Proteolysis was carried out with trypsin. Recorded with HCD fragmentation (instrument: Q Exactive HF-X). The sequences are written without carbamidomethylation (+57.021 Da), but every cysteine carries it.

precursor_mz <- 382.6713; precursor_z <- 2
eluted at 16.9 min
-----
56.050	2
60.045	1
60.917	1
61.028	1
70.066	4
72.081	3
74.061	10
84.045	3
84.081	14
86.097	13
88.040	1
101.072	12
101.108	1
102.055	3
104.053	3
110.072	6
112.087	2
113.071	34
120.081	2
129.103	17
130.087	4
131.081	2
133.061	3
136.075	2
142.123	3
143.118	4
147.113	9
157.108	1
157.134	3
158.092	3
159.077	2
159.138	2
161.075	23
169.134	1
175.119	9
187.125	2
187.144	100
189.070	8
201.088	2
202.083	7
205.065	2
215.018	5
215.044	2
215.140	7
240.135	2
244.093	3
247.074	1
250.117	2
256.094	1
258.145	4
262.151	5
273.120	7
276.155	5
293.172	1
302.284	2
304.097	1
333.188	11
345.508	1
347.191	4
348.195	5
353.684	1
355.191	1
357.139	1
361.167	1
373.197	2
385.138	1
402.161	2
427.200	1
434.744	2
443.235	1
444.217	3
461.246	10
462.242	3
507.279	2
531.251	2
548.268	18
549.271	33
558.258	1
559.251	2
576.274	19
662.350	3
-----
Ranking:
1. GMDQASR	near certain, 99%
Modified residues: none
Chemical formula: C28H49N11O12S
Theoretical neutral mass: 763.3283 Da
Error: -0.3 ppm
Share of listed intensity explained: 24%
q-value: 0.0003
Peak assignments: [(175.119, "y1+ +R"), (262.151, "y2+ +S"), (333.188, "y3+ +A"), (461.246, "y4+ +Q"), (576.274, "y5+ +D"), (189.070, "b2+ +GM"), (304.097, "b3+ +D"), (157.108, "y1-H2O+"), (158.092, "y1-NH3+"), (443.235, "y4-H2O+"), (444.217, "y4-NH3+"), (558.258, "y5-H2O+"), (559.251, "y5-NH3+"), (161.075, "a2+"), (60.045, "Imm-S"), (84.045, "Imm-Q-NH3"), (88.040, "Imm-D"), (101.072, "Imm-Q"), (104.053, "Imm-M"), (112.087, "Imm-R-NH3")]